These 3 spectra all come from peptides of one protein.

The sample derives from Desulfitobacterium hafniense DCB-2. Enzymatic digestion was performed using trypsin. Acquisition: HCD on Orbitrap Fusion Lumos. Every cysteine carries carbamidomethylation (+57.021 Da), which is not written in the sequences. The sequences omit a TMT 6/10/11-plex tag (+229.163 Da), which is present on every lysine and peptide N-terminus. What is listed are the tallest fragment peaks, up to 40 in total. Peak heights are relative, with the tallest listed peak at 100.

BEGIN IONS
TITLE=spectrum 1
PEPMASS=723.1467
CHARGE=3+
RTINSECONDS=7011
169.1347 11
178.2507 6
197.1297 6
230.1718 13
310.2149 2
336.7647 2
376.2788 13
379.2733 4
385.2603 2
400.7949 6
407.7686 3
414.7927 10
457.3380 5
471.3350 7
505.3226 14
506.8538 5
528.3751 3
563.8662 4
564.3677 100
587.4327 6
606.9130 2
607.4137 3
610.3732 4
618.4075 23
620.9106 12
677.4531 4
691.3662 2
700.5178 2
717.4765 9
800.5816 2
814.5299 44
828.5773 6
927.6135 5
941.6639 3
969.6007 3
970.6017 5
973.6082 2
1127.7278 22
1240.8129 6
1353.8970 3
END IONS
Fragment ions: [(169.1347, "internal-PV-CO"), (197.1297, "internal-PV"), (230.1718, "intact tag"), (310.2149, "internal-LPV"), (376.2788, "y1"), (379.2733, "b3++"), (407.7686, "y5++"), (414.7927, "b4++"), (471.3350, "b5++"), (505.3226, "y2"), (506.8538, "b6++"), (564.3677, "b7++"), (587.4327, "b1"), (618.4075, "y3"), (620.9106, "b8++"), (677.4531, "b9++"), (700.5178, "b2"), (717.4765, "y4"), (800.5816, "a4"), (814.5299, "y5"), (828.5773, "b4"), (927.6135, "y6"), (941.6639, "b5"), (1127.7278, "b7"), (1240.8129, "b8"), (1353.8970, "b9")]
Interpretation: KIGAIADILPVLEK
ID confidence: 99%

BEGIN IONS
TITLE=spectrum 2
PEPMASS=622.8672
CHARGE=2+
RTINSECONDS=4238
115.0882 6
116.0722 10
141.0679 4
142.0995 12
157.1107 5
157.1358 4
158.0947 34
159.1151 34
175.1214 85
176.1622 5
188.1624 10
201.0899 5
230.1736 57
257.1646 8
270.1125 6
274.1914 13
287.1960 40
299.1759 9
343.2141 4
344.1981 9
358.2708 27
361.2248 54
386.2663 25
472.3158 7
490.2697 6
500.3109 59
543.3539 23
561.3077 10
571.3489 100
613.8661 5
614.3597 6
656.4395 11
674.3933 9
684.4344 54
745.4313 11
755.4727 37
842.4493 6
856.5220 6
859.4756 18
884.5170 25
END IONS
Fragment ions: [(157.1107, "y1-H2O"), (158.0947, "y1-NH3"), (175.1214, "y1"), (201.0899, "internal-AE"), (230.1736, "intact tag"), (257.1646, "y2-NH3"), (274.1914, "y2"), (287.1960, "b1"), (299.1759, "internal-NAL"), (343.2141, "y3-H2O"), (344.1981, "y3-NH3"), (358.2708, "a2"), (361.2248, "y3"), (386.2663, "b2"), (472.3158, "a3"), (490.2697, "y4"), (500.3109, "b3"), (543.3539, "a4"), (561.3077, "y5"), (571.3489, "b4"), (613.8661, "prec-H2O++"), (614.3597, "prec-NH3++"), (656.4395, "a5"), (674.3933, "y6"), (684.4344, "b5"), (745.4313, "y7"), (755.4727, "b6"), (842.4493, "y8-NH3"), (856.5220, "a7"), (859.4756, "y8"), (884.5170, "b7")]
Interpretation: GVNALAESVR
ID confidence: 99%

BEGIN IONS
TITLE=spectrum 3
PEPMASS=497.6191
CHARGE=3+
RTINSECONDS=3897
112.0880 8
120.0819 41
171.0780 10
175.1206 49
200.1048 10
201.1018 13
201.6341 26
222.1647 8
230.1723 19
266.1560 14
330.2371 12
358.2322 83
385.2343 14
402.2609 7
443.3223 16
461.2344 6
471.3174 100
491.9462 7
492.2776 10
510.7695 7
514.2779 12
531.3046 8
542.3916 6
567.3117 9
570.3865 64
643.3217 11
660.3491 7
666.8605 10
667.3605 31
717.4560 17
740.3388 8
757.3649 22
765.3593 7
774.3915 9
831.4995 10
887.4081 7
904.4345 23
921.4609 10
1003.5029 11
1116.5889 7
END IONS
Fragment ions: [(112.0880, "Imm-R-NH3"), (120.0819, "Imm-F"), (175.1206, "y1"), (201.6341, "y3++"), (230.1723, "intact tag"), (266.1560, "y4++"), (330.2371, "a1"), (358.2322, "b1"), (385.2343, "y3-NH3"), (402.2609, "y3"), (443.3223, "a2"), (461.2344, "y7++"), (471.3174, "b2"), (491.9462, "prec-NH3+++"), (492.2776, "prec-NH3+++ isotope"), (510.7695, "y8++"), (514.2779, "y4-NH3"), (531.3046, "y4"), (542.3916, "a3"), (567.3117, "y9++"), (570.3865, "b3"), (643.3217, "y5-NH3"), (660.3491, "y5"), (717.4560, "b4"), (757.3649, "y6-NH3"), (774.3915, "y6"), (831.4995, "b5"), (904.4345, "y7-NH3"), (921.4609, "y7"), (1003.5029, "y8-NH3"), (1116.5889, "y9-NH3")]
Interpretation: QIVFNEEARR
ID confidence: 99%

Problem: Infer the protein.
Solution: Chaperonin GroEL (groEL, B8FNT7).

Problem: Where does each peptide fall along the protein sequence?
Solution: QIVFNEEARR (4-13), GVNALAESVR (18-27), KIGAIADILPVLEK (224-237).

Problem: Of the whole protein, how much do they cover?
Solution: A total of 34 of 544 residues (6%).